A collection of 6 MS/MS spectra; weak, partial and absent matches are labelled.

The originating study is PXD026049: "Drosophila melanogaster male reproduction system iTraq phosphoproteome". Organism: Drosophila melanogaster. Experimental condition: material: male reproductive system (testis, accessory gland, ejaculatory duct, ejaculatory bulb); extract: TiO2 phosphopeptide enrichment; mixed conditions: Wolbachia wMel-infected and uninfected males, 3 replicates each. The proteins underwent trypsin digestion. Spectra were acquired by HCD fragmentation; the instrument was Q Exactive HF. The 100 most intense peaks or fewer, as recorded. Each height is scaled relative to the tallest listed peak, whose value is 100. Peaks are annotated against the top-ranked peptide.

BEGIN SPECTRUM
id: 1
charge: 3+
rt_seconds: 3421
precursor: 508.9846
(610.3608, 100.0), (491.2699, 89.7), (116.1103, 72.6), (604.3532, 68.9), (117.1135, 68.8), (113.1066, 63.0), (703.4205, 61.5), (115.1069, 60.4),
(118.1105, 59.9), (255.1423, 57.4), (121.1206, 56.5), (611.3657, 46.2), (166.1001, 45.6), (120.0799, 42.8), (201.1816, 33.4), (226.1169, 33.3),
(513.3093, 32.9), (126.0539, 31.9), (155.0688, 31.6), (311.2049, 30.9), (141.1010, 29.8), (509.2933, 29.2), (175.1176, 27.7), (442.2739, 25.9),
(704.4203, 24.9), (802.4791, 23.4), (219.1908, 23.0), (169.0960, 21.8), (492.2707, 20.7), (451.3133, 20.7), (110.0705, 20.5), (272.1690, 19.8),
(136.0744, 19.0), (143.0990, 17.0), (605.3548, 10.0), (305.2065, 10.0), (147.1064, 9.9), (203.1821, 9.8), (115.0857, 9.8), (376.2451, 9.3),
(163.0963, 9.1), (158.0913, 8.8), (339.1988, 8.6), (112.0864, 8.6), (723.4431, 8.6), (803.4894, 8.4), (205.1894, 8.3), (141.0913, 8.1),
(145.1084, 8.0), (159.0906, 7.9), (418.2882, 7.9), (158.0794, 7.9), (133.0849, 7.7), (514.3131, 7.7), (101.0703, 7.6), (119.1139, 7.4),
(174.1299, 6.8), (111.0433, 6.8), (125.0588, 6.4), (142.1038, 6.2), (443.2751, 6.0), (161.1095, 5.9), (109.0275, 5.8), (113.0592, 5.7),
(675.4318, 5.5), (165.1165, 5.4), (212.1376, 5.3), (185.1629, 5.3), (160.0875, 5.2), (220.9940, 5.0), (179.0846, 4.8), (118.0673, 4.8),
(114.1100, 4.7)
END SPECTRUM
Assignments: {"175.1176": "y1 +R", "272.1690": "y2 +P", "442.2739": "y4 +GL", "513.3093": "y5 +A", "610.3608": "y6 +P", "723.4431": "y7 +I", "376.2451": "b1 +(+304.21)-A", "491.2699": "b2 +D", "604.3532": "b3 +I", "703.4205": "b4 +V", "158.0913": "y1-NH3", "255.1423": "y2-NH3", "675.4318": "a4", "141.1010": "internal PA-CO", "169.0960": "internal PA", "226.1169": "internal PAG", "339.1988": "internal IPAG", "112.0864": "immonium R-NH3", "305.2065": "cleaved tag", "113.1066": "tag reporter", "114.1100": "tag reporter", "115.1069": "tag reporter", "116.1103": "tag reporter", "117.1135": "tag reporter", "118.1105": "tag reporter", "119.1139": "tag reporter", "121.1206": "tag reporter", "142.1038": "internal PA-CO 13C", "443.2751": "y4 13C", "492.2707": "b2 13C", "514.3131": "y5 13C", "605.3548": "b3 13C", "611.3657": "y6 13C", "704.4203": "b4 13C"}
Top candidate: (+304.21)-ADIVVIPAGLPR
Estimated confidence: 99%
PTMs: an iTRAQ 8-plex tag on the N-terminus | Bond coverage: 10 of 11 | Species: Drosophila melanogaster | Residues whose order the peaks leave open: G9-L10

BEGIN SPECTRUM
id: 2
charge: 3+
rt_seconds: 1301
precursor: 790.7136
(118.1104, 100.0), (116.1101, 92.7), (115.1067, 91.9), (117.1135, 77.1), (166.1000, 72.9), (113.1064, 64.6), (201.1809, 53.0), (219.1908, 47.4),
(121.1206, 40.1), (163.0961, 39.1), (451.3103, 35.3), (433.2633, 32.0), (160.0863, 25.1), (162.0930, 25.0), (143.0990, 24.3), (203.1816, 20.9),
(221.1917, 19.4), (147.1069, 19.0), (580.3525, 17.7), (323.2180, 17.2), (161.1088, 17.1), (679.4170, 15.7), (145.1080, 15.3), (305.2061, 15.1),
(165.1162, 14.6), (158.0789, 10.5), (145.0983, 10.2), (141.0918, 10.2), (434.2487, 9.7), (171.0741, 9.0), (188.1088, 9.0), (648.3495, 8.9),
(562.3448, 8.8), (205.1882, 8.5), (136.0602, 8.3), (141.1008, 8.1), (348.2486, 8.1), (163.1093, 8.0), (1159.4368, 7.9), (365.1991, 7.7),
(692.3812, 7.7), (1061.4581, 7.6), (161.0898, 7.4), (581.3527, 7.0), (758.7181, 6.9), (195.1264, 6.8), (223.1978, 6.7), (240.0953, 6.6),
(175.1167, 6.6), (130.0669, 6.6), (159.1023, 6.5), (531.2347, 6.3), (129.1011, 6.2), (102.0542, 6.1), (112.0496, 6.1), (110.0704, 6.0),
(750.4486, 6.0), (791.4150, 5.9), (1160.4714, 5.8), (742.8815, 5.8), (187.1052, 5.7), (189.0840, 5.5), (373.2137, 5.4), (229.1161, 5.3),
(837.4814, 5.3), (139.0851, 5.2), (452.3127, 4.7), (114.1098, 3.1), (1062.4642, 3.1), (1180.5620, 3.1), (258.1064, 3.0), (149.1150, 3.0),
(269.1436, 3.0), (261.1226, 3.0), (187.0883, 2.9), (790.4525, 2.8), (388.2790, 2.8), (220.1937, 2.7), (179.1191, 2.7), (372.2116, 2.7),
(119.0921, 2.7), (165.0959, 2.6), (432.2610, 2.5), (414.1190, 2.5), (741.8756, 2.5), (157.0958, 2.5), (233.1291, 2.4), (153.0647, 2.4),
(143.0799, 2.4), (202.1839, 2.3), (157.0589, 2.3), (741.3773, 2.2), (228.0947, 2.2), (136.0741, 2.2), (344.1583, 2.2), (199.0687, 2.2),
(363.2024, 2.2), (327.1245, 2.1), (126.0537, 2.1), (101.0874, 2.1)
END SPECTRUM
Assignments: {"451.3103": "y1 +K(+304.21)", "580.3525": "y2 +E", "679.4170": "y3 +V", "750.4486": "y4 +A", "837.4814": "y5 +S", "433.2633": "b1 +(+304.21)-Q", "648.3495": "b3 +SQ", "1159.4368": "b8", "562.3448": "y2-H2O", "1061.4581": "b8-H3PO4", "102.0542": "immonium E", "305.2061": "cleaved tag", "113.1064": "tag reporter", "114.1098": "tag reporter", "115.1067": "tag reporter", "116.1101": "tag reporter", "117.1135": "tag reporter", "118.1104": "tag reporter", "121.1206": "tag reporter", "452.3127": "y1 13C", "581.3527": "y2 13C", "1062.4642": "b8-H3PO4 13C"}
Top candidate: (+304.21)-QSQGS(+79.97)GDDVSTSSAVEK(+304.21)
Estimated confidence: 90%
PTMs: an iTRAQ 8-plex tag on the N-terminus, phosphorylation on S5 and an iTRAQ 8-plex tag on K17 | Bond coverage: 8 of 16 | Species: Drosophila melanogaster | Residues whose order the peaks leave open: S2-Q3, G4-D8, V9-S12

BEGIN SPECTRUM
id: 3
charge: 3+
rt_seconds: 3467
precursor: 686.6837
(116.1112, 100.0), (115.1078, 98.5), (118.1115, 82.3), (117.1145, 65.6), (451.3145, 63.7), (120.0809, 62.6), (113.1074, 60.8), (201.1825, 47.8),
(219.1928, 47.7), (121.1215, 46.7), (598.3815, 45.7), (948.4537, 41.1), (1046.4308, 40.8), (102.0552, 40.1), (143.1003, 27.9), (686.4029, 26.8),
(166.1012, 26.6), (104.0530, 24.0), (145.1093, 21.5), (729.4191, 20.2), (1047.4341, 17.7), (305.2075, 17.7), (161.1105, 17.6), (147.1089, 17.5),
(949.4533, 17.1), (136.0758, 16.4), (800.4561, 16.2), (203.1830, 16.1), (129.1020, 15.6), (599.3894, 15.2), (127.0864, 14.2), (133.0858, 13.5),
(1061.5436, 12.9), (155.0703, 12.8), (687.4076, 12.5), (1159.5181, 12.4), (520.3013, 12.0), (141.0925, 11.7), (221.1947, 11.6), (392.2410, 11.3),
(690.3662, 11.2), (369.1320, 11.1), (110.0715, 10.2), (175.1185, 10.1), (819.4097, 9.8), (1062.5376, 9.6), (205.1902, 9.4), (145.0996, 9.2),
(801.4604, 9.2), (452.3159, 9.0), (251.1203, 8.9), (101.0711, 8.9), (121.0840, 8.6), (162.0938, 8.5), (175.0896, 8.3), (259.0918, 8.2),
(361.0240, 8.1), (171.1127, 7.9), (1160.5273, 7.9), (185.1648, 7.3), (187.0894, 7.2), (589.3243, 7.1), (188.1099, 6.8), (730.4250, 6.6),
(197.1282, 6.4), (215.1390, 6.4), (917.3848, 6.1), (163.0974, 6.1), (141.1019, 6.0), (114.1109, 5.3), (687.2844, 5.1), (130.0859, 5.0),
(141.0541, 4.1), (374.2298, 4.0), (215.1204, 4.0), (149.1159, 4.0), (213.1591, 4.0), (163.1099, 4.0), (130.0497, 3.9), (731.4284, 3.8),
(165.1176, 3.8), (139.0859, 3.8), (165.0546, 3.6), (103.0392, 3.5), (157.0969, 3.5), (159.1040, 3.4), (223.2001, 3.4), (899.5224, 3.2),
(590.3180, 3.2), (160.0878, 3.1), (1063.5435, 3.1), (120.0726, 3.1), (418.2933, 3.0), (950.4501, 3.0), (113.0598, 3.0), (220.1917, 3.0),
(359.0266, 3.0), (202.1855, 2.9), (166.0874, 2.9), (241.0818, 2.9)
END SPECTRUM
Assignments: {"451.3145": "y1 +K(+304.21)", "598.3815": "y2 +F", "729.4191": "y3 +M", "800.4561": "y4 +A", "899.5224": "y5 +V", "392.2410": "b1 +(+304.21)-S", "520.3013": "b2 +Q", "917.3848": "b5 +S(+79.97)TE", "1046.4308": "b6 +E", "1159.5181": "b7 +I", "589.3243": "b3-H3PO4", "690.3662": "b4-H3PO4", "819.4097": "b5-H3PO4", "948.4537": "b6-H3PO4", "1061.5436": "b7-H3PO4", "101.0711": "immonium Q", "102.0552": "immonium E", "104.0530": "immonium M", "305.2075": "cleaved tag", "113.1074": "tag reporter", "114.1109": "tag reporter", "115.1078": "tag reporter", "116.1112": "tag reporter", "117.1145": "tag reporter", "118.1115": "tag reporter", "121.1215": "tag reporter", "452.3159": "y1 13C", "599.3894": "y2 13C", "730.4250": "y3 13C", "731.4284": "y3 13C2", "801.4604": "y4 13C", "949.4533": "b6-H3PO4 13C", "950.4501": "b6-H3PO4 13C2", "1047.4341": "b6 13C", "1062.5376": "b7-H3PO4 13C", "1063.5435": "b7-H3PO4 13C2", "1160.5273": "b7 13C"}
Top candidate: (+304.21)-SQS(+79.97)TEEIVAMFK(+304.21)
Estimated confidence: 80%
Other contenders: (+304.21)-SQST(+79.97)EEIVAMFK(+304.21), probability 15%
Localization is not certain.

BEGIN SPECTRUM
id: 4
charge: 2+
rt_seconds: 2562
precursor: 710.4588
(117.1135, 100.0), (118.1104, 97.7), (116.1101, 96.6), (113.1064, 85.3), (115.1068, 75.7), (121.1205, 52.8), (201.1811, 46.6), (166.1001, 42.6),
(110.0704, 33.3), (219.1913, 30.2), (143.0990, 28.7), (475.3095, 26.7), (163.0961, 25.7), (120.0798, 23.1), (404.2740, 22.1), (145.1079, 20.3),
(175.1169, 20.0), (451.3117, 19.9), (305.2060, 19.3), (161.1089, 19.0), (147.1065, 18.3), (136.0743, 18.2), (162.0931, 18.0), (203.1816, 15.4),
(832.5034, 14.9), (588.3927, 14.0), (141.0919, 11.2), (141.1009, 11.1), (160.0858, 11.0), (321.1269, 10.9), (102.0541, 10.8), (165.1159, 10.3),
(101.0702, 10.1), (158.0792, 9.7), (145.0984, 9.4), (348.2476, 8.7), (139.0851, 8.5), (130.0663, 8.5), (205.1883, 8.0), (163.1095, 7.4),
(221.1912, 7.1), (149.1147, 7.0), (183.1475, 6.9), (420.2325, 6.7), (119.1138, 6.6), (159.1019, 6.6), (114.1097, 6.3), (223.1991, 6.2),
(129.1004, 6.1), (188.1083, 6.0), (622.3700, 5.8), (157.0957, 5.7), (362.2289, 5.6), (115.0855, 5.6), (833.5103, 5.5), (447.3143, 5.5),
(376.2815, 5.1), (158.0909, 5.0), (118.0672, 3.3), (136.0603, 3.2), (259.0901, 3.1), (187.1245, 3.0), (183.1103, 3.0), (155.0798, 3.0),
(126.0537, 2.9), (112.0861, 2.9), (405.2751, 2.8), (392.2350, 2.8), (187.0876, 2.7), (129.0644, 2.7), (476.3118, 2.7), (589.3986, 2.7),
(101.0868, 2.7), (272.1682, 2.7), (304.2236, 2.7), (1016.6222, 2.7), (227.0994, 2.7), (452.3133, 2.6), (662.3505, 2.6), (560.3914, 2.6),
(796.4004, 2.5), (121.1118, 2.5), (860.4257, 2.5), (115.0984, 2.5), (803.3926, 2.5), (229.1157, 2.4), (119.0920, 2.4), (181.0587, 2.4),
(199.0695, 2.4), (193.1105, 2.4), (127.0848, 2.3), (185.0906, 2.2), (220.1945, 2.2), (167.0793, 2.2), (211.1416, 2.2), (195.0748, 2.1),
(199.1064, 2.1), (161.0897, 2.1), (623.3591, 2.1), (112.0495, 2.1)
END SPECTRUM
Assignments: {"451.3117": "y1 +K(+304.21)", "622.3700": "y3 +GN", "832.5034": "y5 +PI", "1016.6222": "y7 +AI", "404.2740": "b1 +(+304.21)-V", "475.3095": "b2 +A", "588.3927": "b3 +I", "376.2815": "a1", "447.3143": "a2", "560.3914": "a3", "305.2060": "cleaved tag", "113.1064": "tag reporter", "114.1097": "tag reporter", "115.1068": "tag reporter", "116.1101": "tag reporter", "117.1135": "tag reporter", "118.1104": "tag reporter", "119.1138": "tag reporter", "121.1118": "tag reporter", "121.1205": "tag reporter", "405.2751": "b1 13C", "452.3133": "y1 13C", "476.3118": "b2 13C", "589.3986": "b3 13C", "833.5103": "y5 13C"}
Top candidate: (+304.21)-VAIPIGNK(+304.21)
Estimated confidence: 85%
PTMs: an iTRAQ 8-plex tag on the N-terminus and an iTRAQ 8-plex tag on K8 | Bond coverage: 5 of 7 | Residues whose order the peaks leave open: P4-I5, G6-N7

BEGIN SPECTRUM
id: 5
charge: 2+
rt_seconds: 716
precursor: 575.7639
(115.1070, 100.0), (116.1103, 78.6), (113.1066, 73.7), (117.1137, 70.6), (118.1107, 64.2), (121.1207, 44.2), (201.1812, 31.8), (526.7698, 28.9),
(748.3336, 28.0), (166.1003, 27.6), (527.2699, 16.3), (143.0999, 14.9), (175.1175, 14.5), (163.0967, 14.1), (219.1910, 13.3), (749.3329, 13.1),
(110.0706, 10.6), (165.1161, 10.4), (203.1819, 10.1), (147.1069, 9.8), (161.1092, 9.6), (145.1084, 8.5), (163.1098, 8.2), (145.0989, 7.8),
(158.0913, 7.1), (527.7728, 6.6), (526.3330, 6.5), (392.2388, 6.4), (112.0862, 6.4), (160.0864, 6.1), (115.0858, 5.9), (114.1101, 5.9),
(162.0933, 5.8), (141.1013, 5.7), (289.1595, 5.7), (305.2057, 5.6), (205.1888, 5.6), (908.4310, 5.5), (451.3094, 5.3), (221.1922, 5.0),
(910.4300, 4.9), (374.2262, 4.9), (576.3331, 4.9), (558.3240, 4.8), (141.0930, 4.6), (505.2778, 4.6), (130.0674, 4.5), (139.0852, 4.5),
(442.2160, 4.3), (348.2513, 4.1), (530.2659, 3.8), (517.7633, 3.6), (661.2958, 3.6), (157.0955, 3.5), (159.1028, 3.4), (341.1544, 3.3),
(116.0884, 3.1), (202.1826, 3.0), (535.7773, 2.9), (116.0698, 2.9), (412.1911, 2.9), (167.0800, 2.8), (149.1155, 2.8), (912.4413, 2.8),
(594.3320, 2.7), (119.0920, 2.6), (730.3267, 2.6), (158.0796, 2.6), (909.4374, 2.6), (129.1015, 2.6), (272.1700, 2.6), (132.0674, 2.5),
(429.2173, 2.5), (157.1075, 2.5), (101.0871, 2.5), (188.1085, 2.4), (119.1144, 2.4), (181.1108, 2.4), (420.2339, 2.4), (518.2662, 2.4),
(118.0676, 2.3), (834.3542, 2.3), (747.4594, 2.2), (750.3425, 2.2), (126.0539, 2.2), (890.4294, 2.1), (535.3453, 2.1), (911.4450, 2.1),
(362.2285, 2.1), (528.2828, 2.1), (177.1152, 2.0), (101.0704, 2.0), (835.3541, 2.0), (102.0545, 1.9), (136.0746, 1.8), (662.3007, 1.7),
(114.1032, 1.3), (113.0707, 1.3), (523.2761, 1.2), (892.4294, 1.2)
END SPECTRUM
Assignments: {"175.1175": "y1 +R", "289.1595": "y3 +GG", "392.2388": "b1 +(+304.21)-S", "523.2761": "b2 +M", "157.1075": "y1-H2O", "158.0913": "y1-NH3", "429.2173": "y5-H3PO4", "530.2659": "y6-H3PO4", "661.2958": "y7-H3PO4", "505.2778": "b2-H2O", "526.7698": "p-H3PO4 2+", "112.0862": "immonium R-NH3", "113.1066": "tag reporter", "114.1032": "tag reporter", "114.1101": "tag reporter", "115.1070": "tag reporter", "116.1103": "tag reporter", "117.1137": "tag reporter", "118.1107": "tag reporter", "119.1144": "tag reporter", "121.1207": "tag reporter", "527.2699": "p-H3PO4 2+ 13C", "527.7728": "p-H3PO4 2+ 13C2", "662.3007": "y7-H3PO4 13C"}
Top candidate: (+304.21)-SMTAS(+79.97)GGR
Estimated confidence: 98%
PTMs: an iTRAQ 8-plex tag on the N-terminus and phosphorylation on S5 | Bond coverage: 4 of 7 | Species: Drosophila melanogaster | Residues whose order the peaks leave open: T3-S5

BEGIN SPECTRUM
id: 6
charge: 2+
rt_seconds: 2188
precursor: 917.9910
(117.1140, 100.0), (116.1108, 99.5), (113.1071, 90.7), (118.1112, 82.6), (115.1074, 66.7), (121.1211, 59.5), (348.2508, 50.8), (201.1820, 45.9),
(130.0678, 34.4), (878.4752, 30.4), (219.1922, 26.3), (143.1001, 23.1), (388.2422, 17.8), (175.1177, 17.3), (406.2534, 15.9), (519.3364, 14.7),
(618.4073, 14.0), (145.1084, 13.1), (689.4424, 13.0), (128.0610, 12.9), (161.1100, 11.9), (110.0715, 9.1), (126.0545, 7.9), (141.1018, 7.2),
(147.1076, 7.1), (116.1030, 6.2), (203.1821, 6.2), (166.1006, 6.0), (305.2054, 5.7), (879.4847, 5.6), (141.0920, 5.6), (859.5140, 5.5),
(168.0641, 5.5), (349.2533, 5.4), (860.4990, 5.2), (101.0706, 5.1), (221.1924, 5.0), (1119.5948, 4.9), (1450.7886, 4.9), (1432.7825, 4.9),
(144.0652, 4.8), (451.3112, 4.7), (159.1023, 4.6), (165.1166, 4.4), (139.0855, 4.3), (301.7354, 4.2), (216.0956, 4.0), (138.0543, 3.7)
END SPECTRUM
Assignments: {"175.1177": "y1 +R", "878.4752": "y7", "406.2534": "b1 +(+304.21)-T", "519.3364": "b2 +L", "618.4073": "b3 +V", "689.4424": "b4 +A", "1119.5948": "y10-H3PO4", "859.5140": "b6-H3PO4", "101.0706": "immonium Q", "110.0715": "immonium H", "113.1071": "tag reporter", "115.1074": "tag reporter", "116.1030": "tag reporter", "116.1108": "tag reporter", "117.1140": "tag reporter", "118.1112": "tag reporter", "121.1211": "tag reporter", "879.4847": "y7 13C"}
Top candidate: (+304.21)-TLVATS(+79.97)PHQEIVR
Estimated confidence: 90%
Other contenders: (+304.21)-TLVAT(+79.97)SPHQEIVR, probability 10%
Localization is not certain.
PTMs: an iTRAQ 8-plex tag on the N-terminus and phosphorylation on S6 | Bond coverage: 6 of 12 | Species: Drosophila melanogaster | Residues whose order the peaks leave open: T5-S6, P7-V12